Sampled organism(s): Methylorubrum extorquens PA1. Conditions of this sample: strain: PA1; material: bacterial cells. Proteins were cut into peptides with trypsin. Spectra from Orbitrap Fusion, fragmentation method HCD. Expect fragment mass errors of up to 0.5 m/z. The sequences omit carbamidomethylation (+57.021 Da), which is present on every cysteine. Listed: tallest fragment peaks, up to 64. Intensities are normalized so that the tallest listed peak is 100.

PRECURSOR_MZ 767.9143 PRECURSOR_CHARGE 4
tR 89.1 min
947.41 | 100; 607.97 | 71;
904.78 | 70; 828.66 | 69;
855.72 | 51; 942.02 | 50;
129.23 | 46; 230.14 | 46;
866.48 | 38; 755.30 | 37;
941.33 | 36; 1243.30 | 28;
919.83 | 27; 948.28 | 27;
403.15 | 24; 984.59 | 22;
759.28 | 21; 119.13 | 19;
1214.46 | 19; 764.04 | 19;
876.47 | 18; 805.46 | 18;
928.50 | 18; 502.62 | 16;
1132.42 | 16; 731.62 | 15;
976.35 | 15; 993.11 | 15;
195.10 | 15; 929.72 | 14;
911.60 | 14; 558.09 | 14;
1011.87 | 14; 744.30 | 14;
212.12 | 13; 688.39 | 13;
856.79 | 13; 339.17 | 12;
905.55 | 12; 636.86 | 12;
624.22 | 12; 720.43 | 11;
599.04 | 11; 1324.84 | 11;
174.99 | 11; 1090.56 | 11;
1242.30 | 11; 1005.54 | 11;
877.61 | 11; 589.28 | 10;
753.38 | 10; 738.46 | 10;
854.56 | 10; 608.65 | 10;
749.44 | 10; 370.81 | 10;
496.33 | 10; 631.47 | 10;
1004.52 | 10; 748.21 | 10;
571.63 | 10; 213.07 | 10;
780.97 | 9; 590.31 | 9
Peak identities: y1 174.99, y3 403.15, y5 589.28, y7 805.46, y8 876.47, y9 1004.52, y11^2+ 607.97, y16^2+ 855.72, y21^2+ 1132.42, y21^3+ 755.30, y23^2+ 1242.30, y23^3+ 828.66, y24^3+ 866.48, y25^3+ 904.78, y26^3+ 947.41, b2 230.14, b9 1005.54, b2-18 212.12, b25-18^2+ 1324.84, a10 1090.56, y18^2+ or b18^2+ 976.35, y8 13C 877.61
Leading candidate: TQQDLGYAQLLKPLIGDPLKATDADIDR
Confidence: almost certain
Alternatives: nothing close
Mods: none | Error: +3.0 ppm | Intensity explained: 50% | Bonds covered: 14 of 27 | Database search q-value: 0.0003 | Residues the ladder does not order: T1-Q2, G6-Y7, A8-Q9, L10-K12, P13-D17, P18-L19, T22-D23, A24-D25, I26-D27